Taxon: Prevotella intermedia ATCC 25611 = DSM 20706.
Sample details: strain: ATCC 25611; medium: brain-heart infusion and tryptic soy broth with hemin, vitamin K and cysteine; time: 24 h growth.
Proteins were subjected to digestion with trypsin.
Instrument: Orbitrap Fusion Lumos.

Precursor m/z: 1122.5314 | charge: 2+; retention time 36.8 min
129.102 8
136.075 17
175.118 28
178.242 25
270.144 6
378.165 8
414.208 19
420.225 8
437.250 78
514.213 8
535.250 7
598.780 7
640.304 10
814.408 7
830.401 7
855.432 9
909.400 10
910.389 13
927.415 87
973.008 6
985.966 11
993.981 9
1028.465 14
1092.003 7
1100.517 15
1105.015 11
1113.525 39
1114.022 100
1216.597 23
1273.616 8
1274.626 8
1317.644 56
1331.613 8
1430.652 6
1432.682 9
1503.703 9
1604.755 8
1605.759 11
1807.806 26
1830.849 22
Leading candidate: QERPETADTPAYAYVDYVR
Confidence: very strong
Modifications: none | Monoisotopic mass: 2243.0495 Da | Precursor error: -0.5 ppm | Share of listed intensity explained: 84% | Backbone bonds with an ion: 11 of 18 | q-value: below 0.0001 | Precursor neutral mass: 2243.048 Da | Order not shown by the fragments: Q1-E2, P4-E5, P10-A11, Y12-A13, Y14-D16, Y17-V18
Matched peaks:
* 136.075 = Imm-Y
* 175.118 = y(1)
* 270.144 = int(TPA)
* 378.165 = int(YVD)
* 414.208 = b(3)
* 420.225 = y(3)-NH3
* 437.250 = y(3)
* 514.213 = int(PETAD)
* 535.250 = y(4)-NH3
* 598.780 = b(11)++
* 640.304 = b(5)
* 814.408 = y(6)
* 909.400 = b(8)-H2O
* 910.389 = b(8)-NH3
* 927.415 = b(8)
* 993.981 = y(17)++
* 1028.465 = b(9)
* 1113.525 = prec-H2O++
* 1114.022 = prec-NH3++
* 1216.597 = y(10)
* 1317.644 = y(11)
* 1430.652 = b(13)
* 1432.682 = y(12)
* 1503.703 = y(13)
* 1604.755 = y(14)
* 1605.759 = y(14) isotope
* 1807.806 = b(16)
* 1830.849 = y(16)